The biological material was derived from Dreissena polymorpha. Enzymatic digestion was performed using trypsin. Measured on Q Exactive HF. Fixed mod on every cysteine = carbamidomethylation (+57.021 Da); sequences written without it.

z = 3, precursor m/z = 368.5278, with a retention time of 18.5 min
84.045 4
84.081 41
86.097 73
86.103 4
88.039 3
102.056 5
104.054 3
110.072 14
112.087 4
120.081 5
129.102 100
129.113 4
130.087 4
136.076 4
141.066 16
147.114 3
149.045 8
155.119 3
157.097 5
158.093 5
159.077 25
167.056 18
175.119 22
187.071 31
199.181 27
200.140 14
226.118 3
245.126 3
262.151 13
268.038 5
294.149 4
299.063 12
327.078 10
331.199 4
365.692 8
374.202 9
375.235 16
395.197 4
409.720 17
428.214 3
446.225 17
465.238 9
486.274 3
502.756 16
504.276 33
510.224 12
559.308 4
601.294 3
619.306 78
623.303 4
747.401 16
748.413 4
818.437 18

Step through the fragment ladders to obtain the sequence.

The precursor at m/z 368.5278 with charge 3+ has a neutral mass of 1102.562 Da.

Beginning at water plus a proton (19.018), read the y ions from the C-terminus:
y1 175.119: +156.101 = R
y2 262.151: +87.032 = S
y3 375.235: +113.084 = L/I
y4 504.276: +129.041 = E
y5 619.306: +115.030 = D
y6 747.401: +128.095 = K
y7 818.437: +71.036 = A
What remains between the final y ion and the whole peptide (MH+)? 285.13 = perhaps E + R, or V + W (order unknown)

From these steps alone: (285.13 Da)AKDELSR. Any L could be I.

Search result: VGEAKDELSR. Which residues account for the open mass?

VGE accounts for the 285.13 gap (calc. 285.132).
The peptide's calculated mass is 1102.562 Da.

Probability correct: 0.99
Assignments: [(129.102, "a2"), (619.306, "y5"), (86.097, "immonium L/I"), (84.081, "immonium K-NH3"), (504.276, "y4"), (187.071, "internal GE"), (159.077, "internal GE-CO"), (175.119, "y1"), (818.437, "y7"), (409.720, "y7++"), (502.756, "y9++"), (747.401, "y6"), (375.235, "y3"), (200.140, "internal AK"), (262.151, "y2"), (374.202, "y6++"), (465.238, "b9++"), (365.692, "y6-NH3++"), (157.097, "b2"), (102.056, "immonium E"), (158.093, "y1-NH3"), (84.045, "immonium E-H2O"), (129.113, "immonium R"), (112.087, "immonium R-NH3"), (601.294, "y5-H2O"), (245.126, "y2-NH3"), (88.039, "immonium D")]